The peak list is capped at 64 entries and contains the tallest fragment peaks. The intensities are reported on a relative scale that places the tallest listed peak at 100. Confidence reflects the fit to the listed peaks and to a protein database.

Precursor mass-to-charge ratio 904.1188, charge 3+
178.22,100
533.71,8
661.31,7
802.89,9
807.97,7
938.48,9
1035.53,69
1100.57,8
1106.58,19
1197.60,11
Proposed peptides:
1) (+42.01)-MNK(+114.04)LYIGNLSENAAPSDLESIFK [low, 60%]
Measured neutral mass: 2709.335 Da
Fragment annotation:
  938.48 y(8)
  1035.53 y(9)
  1106.58 y(10)
  802.89 b(13) 2+

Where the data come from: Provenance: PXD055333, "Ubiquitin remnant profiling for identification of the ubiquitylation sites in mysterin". The material is from Homo sapiens. Experimental condition: strain: HEK293T; material: cells; genotype: mysterin RZ finger mutant (H4509A) overexpression; extract: K-ε-GG ubiquitin remnant peptide enrichment. The protease used was trypsin. Fragmentation: HCD; instrument: Orbitrap Fusion Lumos.